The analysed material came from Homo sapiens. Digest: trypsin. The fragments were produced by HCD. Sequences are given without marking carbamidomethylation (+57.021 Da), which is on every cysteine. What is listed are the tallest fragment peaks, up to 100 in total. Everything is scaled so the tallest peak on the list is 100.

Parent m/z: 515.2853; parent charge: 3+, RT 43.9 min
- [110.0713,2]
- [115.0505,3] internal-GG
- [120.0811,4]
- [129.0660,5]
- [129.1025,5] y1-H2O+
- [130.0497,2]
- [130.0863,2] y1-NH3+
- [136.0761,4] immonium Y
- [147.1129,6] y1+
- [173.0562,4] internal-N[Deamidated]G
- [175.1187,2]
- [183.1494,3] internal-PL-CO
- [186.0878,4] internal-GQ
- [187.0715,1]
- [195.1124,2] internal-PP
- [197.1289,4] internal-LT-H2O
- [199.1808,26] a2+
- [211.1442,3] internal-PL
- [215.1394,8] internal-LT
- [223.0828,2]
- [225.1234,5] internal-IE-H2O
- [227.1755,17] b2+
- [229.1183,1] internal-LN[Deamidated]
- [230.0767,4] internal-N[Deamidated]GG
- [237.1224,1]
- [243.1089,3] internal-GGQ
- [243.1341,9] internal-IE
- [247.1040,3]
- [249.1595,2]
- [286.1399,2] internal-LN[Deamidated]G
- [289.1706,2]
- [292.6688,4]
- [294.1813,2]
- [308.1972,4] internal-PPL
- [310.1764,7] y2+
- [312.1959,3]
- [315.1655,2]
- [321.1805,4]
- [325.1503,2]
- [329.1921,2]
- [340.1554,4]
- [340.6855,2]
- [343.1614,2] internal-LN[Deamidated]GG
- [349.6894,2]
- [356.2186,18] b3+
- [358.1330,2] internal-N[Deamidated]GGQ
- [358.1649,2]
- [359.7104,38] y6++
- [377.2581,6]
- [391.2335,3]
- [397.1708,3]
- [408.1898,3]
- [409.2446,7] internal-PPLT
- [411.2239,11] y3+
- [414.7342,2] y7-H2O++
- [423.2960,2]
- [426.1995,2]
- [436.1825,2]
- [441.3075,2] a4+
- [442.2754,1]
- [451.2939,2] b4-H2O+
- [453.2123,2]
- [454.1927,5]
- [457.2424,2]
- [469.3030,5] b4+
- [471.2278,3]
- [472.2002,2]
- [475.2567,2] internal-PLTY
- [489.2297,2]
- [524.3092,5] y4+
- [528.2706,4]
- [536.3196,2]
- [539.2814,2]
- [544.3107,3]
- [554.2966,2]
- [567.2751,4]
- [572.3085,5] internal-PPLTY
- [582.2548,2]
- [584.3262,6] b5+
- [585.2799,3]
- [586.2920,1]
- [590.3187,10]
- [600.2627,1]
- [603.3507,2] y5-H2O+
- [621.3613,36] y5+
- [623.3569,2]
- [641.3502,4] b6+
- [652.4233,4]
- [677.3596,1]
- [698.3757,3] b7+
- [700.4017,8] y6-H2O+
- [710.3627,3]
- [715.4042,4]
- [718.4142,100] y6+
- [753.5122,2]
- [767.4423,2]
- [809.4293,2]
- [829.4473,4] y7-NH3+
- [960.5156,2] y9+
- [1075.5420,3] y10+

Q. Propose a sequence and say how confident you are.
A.
* IIELN[Deamidated]GGQPPLTYK, probability 99%